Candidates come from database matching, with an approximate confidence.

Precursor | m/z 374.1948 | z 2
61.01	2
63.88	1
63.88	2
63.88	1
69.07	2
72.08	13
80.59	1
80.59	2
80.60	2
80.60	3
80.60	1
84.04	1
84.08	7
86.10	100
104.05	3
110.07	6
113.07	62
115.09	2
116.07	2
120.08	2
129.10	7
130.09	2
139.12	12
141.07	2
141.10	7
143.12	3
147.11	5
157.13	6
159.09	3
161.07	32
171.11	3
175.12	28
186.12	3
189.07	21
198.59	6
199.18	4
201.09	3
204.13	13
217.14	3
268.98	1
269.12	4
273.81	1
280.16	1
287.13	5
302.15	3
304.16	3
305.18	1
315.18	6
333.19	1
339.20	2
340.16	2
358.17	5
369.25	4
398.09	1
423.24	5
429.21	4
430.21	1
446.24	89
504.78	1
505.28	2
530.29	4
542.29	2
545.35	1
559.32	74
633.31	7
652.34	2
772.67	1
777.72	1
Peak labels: {"immonium E-H2O": 84.04, "immonium L/I": 86.10, "immonium M": 104.05, "a2": 161.07, "y1": 175.12, "b2": 189.07, "internal AE": 201.09, "y5²⁺": 280.16, "y2-NH3": 287.13, "b3": 302.15, "y2": 304.16, "y3-NH3": 358.17, "y4-NH3": 429.21, "y4": 446.24, "y5-NH3": 542.29, "y5": 559.32}
Best hit: GMLAAER, 80% or another sequence or form, 20%

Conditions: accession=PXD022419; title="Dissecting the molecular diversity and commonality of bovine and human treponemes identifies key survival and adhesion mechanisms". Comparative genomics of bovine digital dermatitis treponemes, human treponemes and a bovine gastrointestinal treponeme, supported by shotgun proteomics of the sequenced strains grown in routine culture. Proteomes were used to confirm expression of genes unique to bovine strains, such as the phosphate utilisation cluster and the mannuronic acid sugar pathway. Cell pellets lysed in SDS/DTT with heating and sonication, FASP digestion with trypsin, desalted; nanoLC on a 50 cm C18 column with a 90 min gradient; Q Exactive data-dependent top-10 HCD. Sample conditions: organism: Treponema phagedenis; material: cell pellet. Proteolysis was carried out with trypsin. What were the spectra measured on? Q Exactive.